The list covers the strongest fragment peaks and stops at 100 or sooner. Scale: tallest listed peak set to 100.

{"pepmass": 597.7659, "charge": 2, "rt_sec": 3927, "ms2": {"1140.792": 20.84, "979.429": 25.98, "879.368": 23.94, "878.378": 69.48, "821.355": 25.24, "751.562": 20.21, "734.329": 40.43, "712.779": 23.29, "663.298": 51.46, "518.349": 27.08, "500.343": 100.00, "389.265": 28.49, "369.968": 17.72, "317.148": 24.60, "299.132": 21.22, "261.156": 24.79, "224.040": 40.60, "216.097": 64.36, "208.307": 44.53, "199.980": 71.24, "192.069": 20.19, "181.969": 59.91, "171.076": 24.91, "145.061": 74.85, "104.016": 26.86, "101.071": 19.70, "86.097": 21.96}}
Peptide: SGATGSASAEDGGK (prob. 99%)
Modified residues: none
Formula: C45H75N15O23
Bonds covered: 7 of 13
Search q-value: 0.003
From protein: Pyruvate:ferredoxin oxidoreductase (DFE_3289, A0A2Z6B3I9)
Position in protein: 1180-1193
Species: Desulfovibrio ferrophilus
Peptide ends: one end was not made by the enzyme
Identified fragments:
ion	m/z
b2	145.061
b3	216.097
y3	261.156
b4-H2O	299.132
b4	317.148
y7	663.298
y8	734.329
y9	821.355
y10	878.378
y11	979.429

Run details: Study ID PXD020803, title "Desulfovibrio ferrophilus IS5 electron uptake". The specimen is from Desulfovibrio ferrophilus. The peptides come from proteins digested with trypsin. Which instrument? Q Exactive HF.